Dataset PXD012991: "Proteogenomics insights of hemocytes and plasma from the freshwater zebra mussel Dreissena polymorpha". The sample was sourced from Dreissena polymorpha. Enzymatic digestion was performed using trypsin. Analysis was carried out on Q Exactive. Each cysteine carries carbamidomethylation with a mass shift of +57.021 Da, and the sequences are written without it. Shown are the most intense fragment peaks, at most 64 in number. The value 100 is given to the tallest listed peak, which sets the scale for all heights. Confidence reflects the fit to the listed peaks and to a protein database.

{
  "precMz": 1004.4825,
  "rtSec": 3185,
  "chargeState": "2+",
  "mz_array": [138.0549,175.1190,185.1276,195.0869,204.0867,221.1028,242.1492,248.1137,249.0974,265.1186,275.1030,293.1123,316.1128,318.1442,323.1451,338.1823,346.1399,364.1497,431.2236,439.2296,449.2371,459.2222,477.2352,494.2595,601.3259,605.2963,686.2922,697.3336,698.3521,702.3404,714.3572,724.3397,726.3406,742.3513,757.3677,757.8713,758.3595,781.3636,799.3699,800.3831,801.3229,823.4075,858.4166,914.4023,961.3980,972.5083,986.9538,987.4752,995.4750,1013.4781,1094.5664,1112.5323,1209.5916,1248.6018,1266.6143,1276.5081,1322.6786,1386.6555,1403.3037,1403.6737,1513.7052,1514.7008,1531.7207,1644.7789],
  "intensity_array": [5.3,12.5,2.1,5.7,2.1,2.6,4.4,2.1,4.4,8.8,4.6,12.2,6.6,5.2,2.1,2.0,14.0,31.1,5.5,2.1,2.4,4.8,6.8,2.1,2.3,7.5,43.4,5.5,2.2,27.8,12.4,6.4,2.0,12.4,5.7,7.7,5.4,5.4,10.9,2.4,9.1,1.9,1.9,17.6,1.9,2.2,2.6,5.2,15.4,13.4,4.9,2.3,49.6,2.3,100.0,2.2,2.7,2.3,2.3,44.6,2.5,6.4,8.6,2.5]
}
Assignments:
y11: 1266.6143
y10: 1209.5916
y12: 1403.6737
y5: 686.2922
b3: 364.1497
y12++: 702.3404
y7: 914.4023
b3-H2O: 346.1399
y8: 1013.4781
y1: 175.1190
b6: 742.3513
a6: 714.3572
b2: 293.1123
b7: 799.3699
y6: 801.3229
a2: 265.1186
y13: 1531.7207
y13-H2O++ isotope: 757.8713
b5: 605.2963
b4: 477.2352
b6-H2O: 724.3397
y13-NH3: 1514.7008
internal HG: 195.0869
y13-H2O++: 757.3677
b7-H2O: 781.3636
b10: 1094.5664
b4-H2O: 459.2222
b2-H2O: 275.1030
internal LQ: 242.1492
b12: 1322.6786
y13-H2O: 1513.7052
a4: 449.2371
y9: 1112.5323
y11-H2O: 1248.6018
y12-NH3: 1386.6555
y3: 439.2296
internal QHG: 323.1451
internal AL: 185.1276
y2: 338.1823
Rank 1: EYALQHGPVVIDCSTYR [0.99]
Mods: only the fixed ones
Elemental formula: C88H134N24O28S
Precursor mass error: -0.8 ppm
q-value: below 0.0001
Order taken from the database: E1-Y2, C13-S14